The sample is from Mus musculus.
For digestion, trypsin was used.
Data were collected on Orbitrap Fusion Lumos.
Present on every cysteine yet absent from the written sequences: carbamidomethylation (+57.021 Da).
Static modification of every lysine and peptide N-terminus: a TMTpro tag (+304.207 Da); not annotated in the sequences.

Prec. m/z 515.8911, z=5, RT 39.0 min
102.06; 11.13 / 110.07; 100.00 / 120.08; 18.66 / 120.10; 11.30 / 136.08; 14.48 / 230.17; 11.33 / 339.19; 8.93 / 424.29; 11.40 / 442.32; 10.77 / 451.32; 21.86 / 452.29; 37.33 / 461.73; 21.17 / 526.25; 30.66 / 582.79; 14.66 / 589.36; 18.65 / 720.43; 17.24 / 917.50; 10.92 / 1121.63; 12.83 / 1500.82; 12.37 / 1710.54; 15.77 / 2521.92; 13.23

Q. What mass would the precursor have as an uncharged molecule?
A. Evaluating 5 × (m/z − 1.00728) gives 2574.419 Da.

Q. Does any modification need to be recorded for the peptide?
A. Negative.

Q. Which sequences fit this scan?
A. FHSMDELVEHYKK
ID confidence: very strong
Close rivals: none close

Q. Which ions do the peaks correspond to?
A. Imm-E (102.06); Imm-H (110.07); Imm-F (120.08); Imm-Y (136.08); a(1) (424.29); y(2) 2+ (442.32); y(1) (451.32); b(1) (452.29); b(5) 2+ (461.73); b(6) 2+ (526.25); b(7) 2+ (582.79)

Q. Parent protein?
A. Cytoplasmic protein NCK2 (Nck2, O55033), residues 349 to 361.

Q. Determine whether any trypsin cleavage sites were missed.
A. Yes, 1: after K12.

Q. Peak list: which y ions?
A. y1 and y2.

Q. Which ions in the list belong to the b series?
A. b1, b5, b6 and b7.